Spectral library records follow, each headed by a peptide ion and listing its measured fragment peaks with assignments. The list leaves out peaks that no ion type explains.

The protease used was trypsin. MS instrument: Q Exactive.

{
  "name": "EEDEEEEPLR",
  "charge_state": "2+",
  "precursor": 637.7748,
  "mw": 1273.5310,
  "peaks": [[385.256, 100, "y3"], [175.119, 87, "y1"], [102.056, 85, "a1"], [241.082, 61, "b2-H2O"], [245.077, 58, "int ED"], [643.341, 50, "y5"], [231.098, 50, "a2"], [1016.456, 43, "y8"], [514.299, 42, "y4"], [356.109, 40, "b3-H2O"], [772.384, 39, "y6"], [259.093, 14, "b2"], [901.428, 11, "y7"], [374.120, 10, "b3"], [217.082, 9, "int ED-CO"]]
}
Confidence: 99%